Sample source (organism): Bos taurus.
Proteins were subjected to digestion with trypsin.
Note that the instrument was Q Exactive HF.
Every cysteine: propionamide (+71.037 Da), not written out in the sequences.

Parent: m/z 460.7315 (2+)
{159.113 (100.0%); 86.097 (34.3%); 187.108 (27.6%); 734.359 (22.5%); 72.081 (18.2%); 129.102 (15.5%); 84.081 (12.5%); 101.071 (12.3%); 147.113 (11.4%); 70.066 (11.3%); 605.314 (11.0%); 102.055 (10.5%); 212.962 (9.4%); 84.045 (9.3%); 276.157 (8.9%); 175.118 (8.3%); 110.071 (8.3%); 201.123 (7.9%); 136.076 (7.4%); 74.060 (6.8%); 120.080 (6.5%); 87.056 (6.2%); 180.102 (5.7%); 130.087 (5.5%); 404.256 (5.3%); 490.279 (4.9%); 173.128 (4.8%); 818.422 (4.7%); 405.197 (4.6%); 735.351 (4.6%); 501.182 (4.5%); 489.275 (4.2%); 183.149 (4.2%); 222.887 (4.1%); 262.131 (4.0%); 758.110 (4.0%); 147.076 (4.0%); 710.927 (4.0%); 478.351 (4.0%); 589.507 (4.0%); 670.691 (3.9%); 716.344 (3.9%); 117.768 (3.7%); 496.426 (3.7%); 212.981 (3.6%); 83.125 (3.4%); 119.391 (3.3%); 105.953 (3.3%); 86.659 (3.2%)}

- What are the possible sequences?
  SVESLEEK [0.98]

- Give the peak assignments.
  72.081 immonium V; 84.045 immonium E-18; 84.081 immonium K-17; 86.097 immonium L/I; 102.055 immonium E; 129.102 y(1)-18; 130.087 y(1)-17; 147.113 y(1); 159.113 a(2); 173.128 SL-28 internal; 187.108 b(2); 201.123 SL internal; 276.157 y(2); 405.197 y(3); 605.314 y(5); 716.344 y(6)-18; 734.359 y(6)

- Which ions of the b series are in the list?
  b2.

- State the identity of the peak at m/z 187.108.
  m/z 187.108 is b(2): the first 2 residues (SV), charge 1+.

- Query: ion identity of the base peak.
  m/z 159.113 is due to a(2), that is, the first 2 residues (SV), charge 1+, minus CO.